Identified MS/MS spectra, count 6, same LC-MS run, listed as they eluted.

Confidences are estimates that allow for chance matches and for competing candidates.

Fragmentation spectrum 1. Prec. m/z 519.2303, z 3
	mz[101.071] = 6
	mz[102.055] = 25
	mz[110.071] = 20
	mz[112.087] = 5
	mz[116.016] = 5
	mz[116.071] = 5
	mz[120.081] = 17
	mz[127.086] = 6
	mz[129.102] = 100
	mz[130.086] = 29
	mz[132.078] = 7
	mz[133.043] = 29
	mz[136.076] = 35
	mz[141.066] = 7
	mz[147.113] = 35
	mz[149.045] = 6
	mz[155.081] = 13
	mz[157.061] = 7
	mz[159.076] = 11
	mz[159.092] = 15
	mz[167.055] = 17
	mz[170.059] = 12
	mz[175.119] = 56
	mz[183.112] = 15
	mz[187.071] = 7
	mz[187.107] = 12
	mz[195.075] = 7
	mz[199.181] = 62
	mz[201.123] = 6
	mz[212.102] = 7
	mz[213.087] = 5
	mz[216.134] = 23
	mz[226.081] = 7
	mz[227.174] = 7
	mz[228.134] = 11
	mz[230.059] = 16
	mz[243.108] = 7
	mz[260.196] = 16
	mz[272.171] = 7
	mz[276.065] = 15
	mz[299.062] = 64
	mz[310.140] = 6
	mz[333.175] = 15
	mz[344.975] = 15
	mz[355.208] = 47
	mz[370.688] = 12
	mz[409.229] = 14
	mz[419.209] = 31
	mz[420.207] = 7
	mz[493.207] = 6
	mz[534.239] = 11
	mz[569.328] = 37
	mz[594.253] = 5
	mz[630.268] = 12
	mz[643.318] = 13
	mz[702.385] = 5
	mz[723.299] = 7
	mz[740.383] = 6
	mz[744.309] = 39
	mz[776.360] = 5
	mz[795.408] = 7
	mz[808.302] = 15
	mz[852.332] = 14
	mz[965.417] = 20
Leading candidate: C(cam)DVSKLEETC(cam)GEK as its M+1 isotope [confident, 99%]
Organism: Phaeodactylum tricornutum | Measured neutral mass: 1554.669 Da (M+1 peak) | Residues the ladder does not order: C1-D2, V3-K5, G11-E12
Annotation: 147.11 [y1], 333.18 [y3], 493.21 [y4], 594.25 [y5], 723.30 [y6], 852.33 [y7], 965.42 [y8], 276.07 [b2], 129.10 [y1-H2O], 130.09 [y1-NH3], 133.04 [a1], 102.06 [imm(E)]

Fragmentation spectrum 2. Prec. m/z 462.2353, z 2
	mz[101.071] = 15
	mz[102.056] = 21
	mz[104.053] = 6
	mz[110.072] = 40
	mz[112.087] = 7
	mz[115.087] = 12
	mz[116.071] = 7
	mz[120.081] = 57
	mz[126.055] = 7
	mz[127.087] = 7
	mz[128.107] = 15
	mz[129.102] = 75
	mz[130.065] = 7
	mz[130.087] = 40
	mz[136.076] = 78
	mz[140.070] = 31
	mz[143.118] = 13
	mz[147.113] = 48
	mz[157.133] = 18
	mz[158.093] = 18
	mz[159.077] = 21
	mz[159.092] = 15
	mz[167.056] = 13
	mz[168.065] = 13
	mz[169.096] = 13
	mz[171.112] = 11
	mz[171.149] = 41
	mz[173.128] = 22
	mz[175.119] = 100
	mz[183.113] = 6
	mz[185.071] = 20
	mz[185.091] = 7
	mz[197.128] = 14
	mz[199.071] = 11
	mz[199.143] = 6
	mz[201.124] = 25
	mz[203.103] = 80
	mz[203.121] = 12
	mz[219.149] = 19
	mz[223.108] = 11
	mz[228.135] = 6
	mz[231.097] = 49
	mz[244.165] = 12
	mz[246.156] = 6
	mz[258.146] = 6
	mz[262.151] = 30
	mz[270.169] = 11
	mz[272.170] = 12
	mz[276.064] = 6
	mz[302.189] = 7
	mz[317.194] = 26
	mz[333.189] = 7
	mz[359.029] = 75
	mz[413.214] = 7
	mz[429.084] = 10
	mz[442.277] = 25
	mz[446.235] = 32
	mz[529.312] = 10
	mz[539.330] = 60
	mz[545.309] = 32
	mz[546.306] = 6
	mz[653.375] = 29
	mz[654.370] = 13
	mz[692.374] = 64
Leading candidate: TEFVEAAR as its M+1 isotope [confident, 99%]
Organism: Phaeodactylum tricornutum | Measured neutral mass: 922.456 Da (M+1 peak) | Residues the ladder does not order: T1-E2
Annotation: 175.12 [y1], 246.16 [y2], 317.19 [y3], 446.24 [y4], 545.31 [y5], 692.37 [y6], 231.10 [b2], 158.09 [y1-NH3], 203.10 [a2], 102.06 [imm(E)], 112.09 [imm(R-NH3)], 120.08 [imm(F)]

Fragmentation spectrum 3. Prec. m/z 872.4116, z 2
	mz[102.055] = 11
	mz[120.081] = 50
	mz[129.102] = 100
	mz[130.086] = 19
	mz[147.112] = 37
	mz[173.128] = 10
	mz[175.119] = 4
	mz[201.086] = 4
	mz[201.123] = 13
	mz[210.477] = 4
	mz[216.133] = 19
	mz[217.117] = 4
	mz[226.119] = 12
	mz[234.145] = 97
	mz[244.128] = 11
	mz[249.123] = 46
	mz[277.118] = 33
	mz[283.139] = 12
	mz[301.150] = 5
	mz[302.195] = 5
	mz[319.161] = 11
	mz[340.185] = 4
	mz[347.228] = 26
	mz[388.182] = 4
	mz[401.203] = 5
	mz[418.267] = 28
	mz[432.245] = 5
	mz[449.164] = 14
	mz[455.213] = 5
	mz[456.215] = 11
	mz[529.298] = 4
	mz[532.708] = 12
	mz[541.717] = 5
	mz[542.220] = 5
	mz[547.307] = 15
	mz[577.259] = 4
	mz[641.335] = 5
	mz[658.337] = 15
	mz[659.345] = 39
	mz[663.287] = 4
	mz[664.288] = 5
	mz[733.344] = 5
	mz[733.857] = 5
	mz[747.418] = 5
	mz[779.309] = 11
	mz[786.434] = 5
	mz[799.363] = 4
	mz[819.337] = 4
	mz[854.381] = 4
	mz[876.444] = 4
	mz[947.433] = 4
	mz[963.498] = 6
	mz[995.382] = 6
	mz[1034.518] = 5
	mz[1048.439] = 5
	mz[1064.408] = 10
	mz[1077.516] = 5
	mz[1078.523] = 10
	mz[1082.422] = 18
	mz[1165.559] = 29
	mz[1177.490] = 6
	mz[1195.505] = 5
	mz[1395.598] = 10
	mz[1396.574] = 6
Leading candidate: FEGDKSDSESLEAISK as its M+2 isotope [confident, 99%]
Organism: Phaeodactylum tricornutum | Measured neutral mass: 1742.809 Da (M+2 peak) | Residues the ladder does not order: F1-E2, G3-D4, S8-E9
Annotation: 147.11 [y1], 234.15 [y2], 347.23 [y3], 418.27 [y4], 547.31 [y5], 747.42 [y7], 963.50 [y9], 1078.52 [y10], 1165.56 [y11], 733.34 [y14++], 277.12 [b2], 449.16 [b4], 577.26 [b5], 664.29 [b6], 779.31 [b7], 995.38 [b9], 1082.42 [b10], 541.72 [b10++], 1195.51 [b11], 1395.60 [b13], 129.10 [y1-H2O], 130.09 [y1-NH3], 216.13 [y2-H2O], 217.12 [y2-NH3], 529.30 [y5-H2O], 1064.41 [b10-H2O], 532.71 [b10-H2O++], 1177.49 [b11-H2O], 249.12 [a2], 173.13 [internal-SL-CO], 201.09 [internal-EA], 201.12 [internal-SL], 244.13 [internal-DK], 301.15 [internal-GDK], 388.18 [internal-GDKS], 401.20 [internal-SLEA], 102.06 [imm(E)], 120.08 [imm(F)], 542.22 [b10++ iso1]

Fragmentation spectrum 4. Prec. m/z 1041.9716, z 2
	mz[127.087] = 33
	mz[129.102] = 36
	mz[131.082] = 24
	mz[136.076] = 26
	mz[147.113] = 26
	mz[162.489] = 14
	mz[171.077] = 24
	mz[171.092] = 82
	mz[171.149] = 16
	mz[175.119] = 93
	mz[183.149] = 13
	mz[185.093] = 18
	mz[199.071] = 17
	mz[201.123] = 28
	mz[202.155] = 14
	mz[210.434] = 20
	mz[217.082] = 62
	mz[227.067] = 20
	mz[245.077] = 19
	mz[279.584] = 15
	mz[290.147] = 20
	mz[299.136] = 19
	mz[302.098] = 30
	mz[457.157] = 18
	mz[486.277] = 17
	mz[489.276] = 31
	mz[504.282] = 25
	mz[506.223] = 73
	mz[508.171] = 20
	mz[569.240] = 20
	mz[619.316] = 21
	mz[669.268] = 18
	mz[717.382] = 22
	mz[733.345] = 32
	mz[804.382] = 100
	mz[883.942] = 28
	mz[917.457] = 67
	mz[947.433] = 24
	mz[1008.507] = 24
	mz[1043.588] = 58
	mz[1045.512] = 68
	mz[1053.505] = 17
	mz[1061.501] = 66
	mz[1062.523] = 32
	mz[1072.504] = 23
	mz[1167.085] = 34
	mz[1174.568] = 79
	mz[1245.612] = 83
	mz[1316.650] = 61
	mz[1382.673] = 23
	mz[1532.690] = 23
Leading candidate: SASSDTSEAAEQIANLSEDR as its M+2 isotope [confident, 99%]
Organism: Phaeodactylum tricornutum | Measured neutral mass: 2081.929 Da (M+2 peak) | Residues the ladder does not order: S1-T6, S7-E8, S17-E18
Annotation: 175.12 [y1], 290.15 [y2], 506.22 [y4], 619.32 [y5], 733.35 [y6], 804.38 [y7], 917.46 [y8], 1045.51 [y9], 1174.57 [y10], 1245.61 [y11], 1316.65 [y12], 1532.69 [y14], 131.08 [a2], 199.07 [internal-DT-H2O], 201.12 [internal-LS], 217.08 [internal-DT], 227.07 [internal-ED-H2O], 245.08 [internal-ED]

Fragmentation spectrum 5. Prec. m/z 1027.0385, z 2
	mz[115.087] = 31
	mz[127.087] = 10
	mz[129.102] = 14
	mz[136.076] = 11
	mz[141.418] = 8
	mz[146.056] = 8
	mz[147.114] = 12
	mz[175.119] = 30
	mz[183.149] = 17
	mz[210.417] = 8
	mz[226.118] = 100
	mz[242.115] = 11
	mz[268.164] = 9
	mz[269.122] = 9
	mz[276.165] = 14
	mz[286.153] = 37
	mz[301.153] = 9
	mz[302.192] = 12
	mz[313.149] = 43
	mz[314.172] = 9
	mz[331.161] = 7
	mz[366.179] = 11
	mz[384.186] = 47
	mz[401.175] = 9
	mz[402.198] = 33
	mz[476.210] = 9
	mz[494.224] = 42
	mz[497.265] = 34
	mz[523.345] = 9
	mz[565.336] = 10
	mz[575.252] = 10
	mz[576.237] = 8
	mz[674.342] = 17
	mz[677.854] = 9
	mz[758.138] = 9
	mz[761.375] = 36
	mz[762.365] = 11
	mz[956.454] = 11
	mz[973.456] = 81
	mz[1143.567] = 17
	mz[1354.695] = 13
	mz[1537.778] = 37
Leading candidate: TGTAALPSPIGLPDSPSQQSK as its M+1 isotope [fairly confident, 90%]
Organism: Phaeodactylum tricornutum | Measured neutral mass: 2052.062 Da (M+1 peak) | Residues the ladder does not order: T1-A4, P7-I10, G11-L12, P13-D14, P16-S20
Annotation: 147.11 [y1], 674.34 [y6], 761.38 [y7], 973.46 [y9], 1143.57 [y11], 1537.78 [y15], 331.16 [b4], 402.20 [b5], 129.10 [y1-H2O], 242.12 [b3-H2O], 313.15 [b4-H2O], 384.19 [b5-H2O], 497.27 [b6-H2O], 268.16 [internal-PIG], 565.34 [internal-PSPIGL]

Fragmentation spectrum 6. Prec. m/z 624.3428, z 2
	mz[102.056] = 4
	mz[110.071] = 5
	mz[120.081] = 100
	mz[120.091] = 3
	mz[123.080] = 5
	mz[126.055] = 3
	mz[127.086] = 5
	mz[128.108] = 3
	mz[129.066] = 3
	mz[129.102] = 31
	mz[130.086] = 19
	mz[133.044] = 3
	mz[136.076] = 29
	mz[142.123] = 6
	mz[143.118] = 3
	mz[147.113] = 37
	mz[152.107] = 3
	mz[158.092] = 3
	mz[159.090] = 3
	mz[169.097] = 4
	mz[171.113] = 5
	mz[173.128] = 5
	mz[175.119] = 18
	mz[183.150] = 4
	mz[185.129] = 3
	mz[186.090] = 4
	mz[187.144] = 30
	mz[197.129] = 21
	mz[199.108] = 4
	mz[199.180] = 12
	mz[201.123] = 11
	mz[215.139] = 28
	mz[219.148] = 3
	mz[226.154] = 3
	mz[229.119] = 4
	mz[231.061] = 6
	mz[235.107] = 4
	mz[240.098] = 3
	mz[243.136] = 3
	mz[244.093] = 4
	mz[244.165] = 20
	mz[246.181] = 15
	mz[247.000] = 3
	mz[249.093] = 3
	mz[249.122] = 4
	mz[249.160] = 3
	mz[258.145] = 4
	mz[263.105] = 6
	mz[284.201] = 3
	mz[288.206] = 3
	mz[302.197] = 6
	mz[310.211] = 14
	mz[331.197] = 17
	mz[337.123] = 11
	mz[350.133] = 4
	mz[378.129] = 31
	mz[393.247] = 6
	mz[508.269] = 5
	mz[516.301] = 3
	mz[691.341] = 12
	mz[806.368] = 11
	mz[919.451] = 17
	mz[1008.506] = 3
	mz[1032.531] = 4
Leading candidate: LTLLDC(cam)SLSPK as its M+1 isotope [confident, 99%]
Organism: Phaeodactylum tricornutum | Measured neutral mass: 1246.671 Da (M+1 peak) | Residues the ladder does not order: L1-T2, C6-L8
Annotation: 147.11 [y1], 244.17 [y2], 331.20 [y3], 691.34 [y6], 806.37 [y7], 919.45 [y8], 1032.53 [y9], 215.14 [b2], 129.10 [y1-H2O], 130.09 [y1-NH3], 226.15 [y2-H2O], 197.13 [b2-H2O], 310.21 [b3-H2O], 187.14 [a2], 133.04 [imm(C(cam))]

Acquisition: The biological material was derived from Phaeodactylum tricornutum. Conditions of this sample: strain: Pt1 CCMP2561; material: cells; time: 7 days. Digest: trypsin. Acquisition details: instrument Q Exactive HF, fragmentation HCD.